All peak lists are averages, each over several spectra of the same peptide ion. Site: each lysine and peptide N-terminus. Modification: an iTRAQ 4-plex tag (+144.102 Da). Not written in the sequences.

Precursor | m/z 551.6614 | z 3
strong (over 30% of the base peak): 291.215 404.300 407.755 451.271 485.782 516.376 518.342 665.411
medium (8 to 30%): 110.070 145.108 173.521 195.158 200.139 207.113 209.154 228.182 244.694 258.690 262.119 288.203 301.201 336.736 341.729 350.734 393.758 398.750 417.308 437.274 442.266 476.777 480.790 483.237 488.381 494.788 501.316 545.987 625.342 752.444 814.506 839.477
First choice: KVPSNSSFNIK (confident)
Modifications: only the fixed ones | Elemental formula: C66[13C]9H125N18[15N]3O20 | Theoretical neutral mass: 1651.9623 Da | Intensity explained: 76% | Bond coverage: 9 of 10
Matched peaks: y1 at 291.215 | y2 at 404.300 | y3 at 518.342 | y4 at 665.411 | y5 at 752.444 | y6 at 839.477 | b1 at 417.308 | b1++ at 209.154 | b2 at 516.376 | b2++ at 258.690 | b4++ at 350.734 | b5 at 814.506 | b5++ at 407.755 | b6++ at 451.271 | b7++ at 494.788 | b9++ at 625.342 | y3-NH3 at 501.316 | b4-H2O++ at 341.729 | b5-H2O++ at 398.750 | b6-H2O++ at 442.266 | b7-H2O++ at 485.782 | a2 at 488.381 | prec-NH3+++ at 545.987 | internal FN at 262.119 | cleaved tag at 145.108

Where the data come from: Taxon: Plasmodium falciparum. The technique used to fragment the peptides was HCD.